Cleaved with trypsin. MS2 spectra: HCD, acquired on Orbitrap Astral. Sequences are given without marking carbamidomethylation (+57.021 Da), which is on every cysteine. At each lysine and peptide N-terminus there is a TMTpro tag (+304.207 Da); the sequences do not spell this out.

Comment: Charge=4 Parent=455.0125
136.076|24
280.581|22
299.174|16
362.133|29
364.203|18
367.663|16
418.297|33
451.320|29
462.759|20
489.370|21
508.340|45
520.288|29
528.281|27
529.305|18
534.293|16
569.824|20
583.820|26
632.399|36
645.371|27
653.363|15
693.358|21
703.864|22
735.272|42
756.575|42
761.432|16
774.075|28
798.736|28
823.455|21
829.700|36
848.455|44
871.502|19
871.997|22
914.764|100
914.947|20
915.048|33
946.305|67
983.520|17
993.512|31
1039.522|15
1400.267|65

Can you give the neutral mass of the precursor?
1816.021 Da, the result of (m/z minus 1.00728) times 4.

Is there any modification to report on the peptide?
Nope.

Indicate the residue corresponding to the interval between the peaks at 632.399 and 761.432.
Observed 129.033, residue mass 129.043, matched to glutamate (E).

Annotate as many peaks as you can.
y1 = 451.320, y2 = 508.340, b1 = 418.297, b3 = 632.399, b4 = 761.432, y7-NH3 2+ = 520.288, b6-H2O = 993.512, a2 = 489.370, imm. Y = 136.076

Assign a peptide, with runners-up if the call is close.
LVDEYSLNAGK, probability 99%

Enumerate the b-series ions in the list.
b1, b3 and b4.

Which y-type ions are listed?
y1 and y2.

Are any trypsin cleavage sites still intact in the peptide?
None.

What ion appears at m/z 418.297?
The annotation at m/z 418.297 is b1, which stands for the first residue (L), charge 1+.